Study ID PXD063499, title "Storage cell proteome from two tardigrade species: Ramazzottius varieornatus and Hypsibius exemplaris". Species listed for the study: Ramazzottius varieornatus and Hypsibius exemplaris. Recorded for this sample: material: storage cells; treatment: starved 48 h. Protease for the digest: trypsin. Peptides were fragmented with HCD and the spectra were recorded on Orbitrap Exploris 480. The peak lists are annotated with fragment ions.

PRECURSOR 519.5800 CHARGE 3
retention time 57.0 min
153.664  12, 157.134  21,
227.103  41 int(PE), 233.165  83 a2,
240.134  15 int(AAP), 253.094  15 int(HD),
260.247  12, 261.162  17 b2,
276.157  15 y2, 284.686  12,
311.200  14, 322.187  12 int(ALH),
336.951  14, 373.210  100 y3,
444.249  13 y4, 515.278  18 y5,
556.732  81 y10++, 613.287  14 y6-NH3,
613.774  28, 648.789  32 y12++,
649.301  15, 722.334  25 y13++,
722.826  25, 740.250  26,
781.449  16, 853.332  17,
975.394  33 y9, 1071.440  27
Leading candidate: LFALHDDDDAAPEK
Chance of being right: 99%
Mods: none | Precursor mass error: +1.7 ppm | Bonds covered: 8 of 13 | Precursor neutral mass: 1555.718 Da